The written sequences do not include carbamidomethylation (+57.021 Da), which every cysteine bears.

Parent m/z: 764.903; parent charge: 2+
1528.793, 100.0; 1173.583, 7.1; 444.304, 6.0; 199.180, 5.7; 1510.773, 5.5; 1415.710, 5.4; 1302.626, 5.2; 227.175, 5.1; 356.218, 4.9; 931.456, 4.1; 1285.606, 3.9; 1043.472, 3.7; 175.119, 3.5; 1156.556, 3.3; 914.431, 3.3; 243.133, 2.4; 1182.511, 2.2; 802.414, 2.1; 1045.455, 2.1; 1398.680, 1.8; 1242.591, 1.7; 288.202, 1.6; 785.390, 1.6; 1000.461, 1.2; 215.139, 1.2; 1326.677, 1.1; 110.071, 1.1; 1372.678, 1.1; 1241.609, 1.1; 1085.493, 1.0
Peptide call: ILELEEENDRLR
Est. probability: 0.99
PTMs: none
Theoretical neutral mass: 1527.7893 Da
Share of listed intensity explained: 90%
Backbone bonds with an ion: 8 of 11
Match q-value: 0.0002
Precursor neutral mass: 1527.791 Da
Labelled peaks: y1 (175.119); a2 (199.180); b2 (227.175); y2 (288.202); b3 (356.218); y3 (444.304); y6-NH3 (785.390); y6 (802.414); y7-NH3 (914.431); y7 (931.456); y8-NH3 (1043.472); b9 (1085.493); y9-NH3 (1156.556); y9 (1173.583); b10 (1241.609); y10-NH3 (1285.606); y10 (1302.626); y11-NH3 (1398.680); y11 (1415.710); prec (1528.793)

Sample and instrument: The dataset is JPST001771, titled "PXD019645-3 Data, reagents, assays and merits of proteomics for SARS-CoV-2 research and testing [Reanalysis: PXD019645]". For digestion, trypsin was used. The data come from Orbitrap Fusion Lumos.